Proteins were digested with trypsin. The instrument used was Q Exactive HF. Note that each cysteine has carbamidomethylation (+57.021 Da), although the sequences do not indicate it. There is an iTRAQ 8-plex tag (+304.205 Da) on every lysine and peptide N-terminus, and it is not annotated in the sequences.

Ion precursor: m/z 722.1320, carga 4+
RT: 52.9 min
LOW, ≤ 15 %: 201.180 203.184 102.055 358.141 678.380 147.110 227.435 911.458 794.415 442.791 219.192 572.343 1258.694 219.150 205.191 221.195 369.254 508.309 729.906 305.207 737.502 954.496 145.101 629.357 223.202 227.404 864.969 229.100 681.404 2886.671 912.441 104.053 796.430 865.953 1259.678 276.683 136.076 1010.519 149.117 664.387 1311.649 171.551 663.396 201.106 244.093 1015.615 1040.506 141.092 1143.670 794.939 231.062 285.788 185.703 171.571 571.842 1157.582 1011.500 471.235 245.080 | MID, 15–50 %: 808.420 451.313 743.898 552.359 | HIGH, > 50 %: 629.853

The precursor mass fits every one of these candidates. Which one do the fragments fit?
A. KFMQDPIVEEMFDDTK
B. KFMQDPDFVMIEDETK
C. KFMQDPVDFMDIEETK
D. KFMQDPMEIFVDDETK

Candidate D, KFMQDPMEIFVDDETK.

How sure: confident, 99%
Peak assignments:
| m/z | ion |
|---|---|
| 102.055 | imm E |
| 104.053 | imm M |
| 201.106 | int. PM-28 |
| 229.100 | int. PM |
| 244.093 | int. QD |
| 276.683 | y2(2+) |
| 305.207 | whole tag |
| 358.141 | int. PME |
| 369.254 | b1(2+) |
| 442.791 | b2(2+) |
| 451.313 | y1 |
| 508.309 | b3(2+) |
| 552.359 | y2 |
| 572.343 | b4(2+) |
| 629.853 | b5(2+) |
| 663.396 | y3-18 |
| 664.387 | y3-17 |
| 678.380 | b6(2+) |
| 681.404 | y3 |
| 737.502 | b1 |
| 743.898 | b7(2+) |
| 796.430 | y4 |
| 808.420 | b8(2+) |
| 864.969 | b9(2+) |
| 911.458 | y5 |
| 1010.519 | y6 |
| 1015.615 | b3 |
| 1143.670 | b4 |
| 1157.582 | y7 |
| 1258.694 | b5 |